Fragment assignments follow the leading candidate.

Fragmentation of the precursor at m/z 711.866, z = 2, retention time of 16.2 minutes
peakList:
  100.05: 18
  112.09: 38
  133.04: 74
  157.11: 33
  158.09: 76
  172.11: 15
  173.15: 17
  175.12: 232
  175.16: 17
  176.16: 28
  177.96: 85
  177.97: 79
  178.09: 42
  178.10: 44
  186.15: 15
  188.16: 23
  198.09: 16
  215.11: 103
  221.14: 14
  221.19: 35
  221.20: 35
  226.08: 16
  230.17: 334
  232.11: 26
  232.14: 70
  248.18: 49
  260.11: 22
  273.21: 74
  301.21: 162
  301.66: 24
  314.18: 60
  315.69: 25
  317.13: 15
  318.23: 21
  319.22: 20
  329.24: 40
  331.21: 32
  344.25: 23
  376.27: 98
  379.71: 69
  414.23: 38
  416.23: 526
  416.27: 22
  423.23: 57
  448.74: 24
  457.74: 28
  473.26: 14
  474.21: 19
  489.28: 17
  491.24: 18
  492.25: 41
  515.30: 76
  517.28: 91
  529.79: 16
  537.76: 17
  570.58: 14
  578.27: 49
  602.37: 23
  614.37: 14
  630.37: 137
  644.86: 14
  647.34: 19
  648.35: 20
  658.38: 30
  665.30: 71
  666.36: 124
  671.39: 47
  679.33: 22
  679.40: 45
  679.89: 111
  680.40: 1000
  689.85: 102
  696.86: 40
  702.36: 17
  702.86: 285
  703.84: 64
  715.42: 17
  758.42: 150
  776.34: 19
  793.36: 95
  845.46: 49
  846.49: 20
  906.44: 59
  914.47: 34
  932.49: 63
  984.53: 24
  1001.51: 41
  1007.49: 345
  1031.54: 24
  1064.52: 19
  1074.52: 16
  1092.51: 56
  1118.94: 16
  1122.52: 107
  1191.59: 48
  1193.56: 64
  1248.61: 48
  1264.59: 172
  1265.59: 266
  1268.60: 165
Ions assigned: 112.09 is imm. R-NH3, 133.04 is imm. C(cam), 157.11 is y1-H2O, 158.09 is y1-NH3, 175.12 is y1, 215.11 is y2-NH3, 230.17 is cleaved tag, 232.11 is internal C(+57.02)V-CO, 232.14 is y2, 260.11 is internal C(+57.02)V, 273.21 is a1, 301.21 is b1, 314.18 is y3-NH3, 317.13 is internal C(+57.02)VG, 331.21 is y3, 416.23 is b2, 474.21 is y4-NH3, 489.28 is a3, 491.24 is y4, 517.28 is b3, 578.27 is y5, 602.37 is a4, 630.37 is b4, 665.30 is y6, 702.86 is precursor-H2O 2+, 758.42 is b5, 793.36 is y7, 906.44 is y8, 914.47 is b7-H2O, 932.49 is b7, 1007.49 is y9, 1064.52 is a8, 1092.51 is b8, 1122.52 is y10, 1191.59 is b9, 1248.61 is b10
Peptide candidates:
#1 (+229.16)-ADTLQSSC(+57.02)VGR, probability 99%
Modifications: a TMT 6/10/11-plex tag on the N-terminus and carbamidomethylation on C8 | Chemical formula: C54[13C]4H100N17[15N]O21S | Monoisotopic mass: 1421.7136 Da | Cleavages seen: 10 of 10 | Neutral mass: 1421.717 Da | Stretches of unproven order: none

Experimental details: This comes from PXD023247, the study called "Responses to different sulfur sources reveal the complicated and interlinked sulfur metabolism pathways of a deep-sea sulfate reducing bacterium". The sample is from Oceanidesulfovibrio marinus. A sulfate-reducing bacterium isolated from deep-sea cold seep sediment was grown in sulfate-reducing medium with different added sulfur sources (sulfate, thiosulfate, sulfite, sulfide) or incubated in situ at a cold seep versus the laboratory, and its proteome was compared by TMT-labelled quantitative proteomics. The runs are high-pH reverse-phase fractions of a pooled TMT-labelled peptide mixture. The sample: run type: fraction series; strain: CS1; material: cells. Protease used: trypsin. Data were collected with HCD fragmentation on Q Exactive Plus.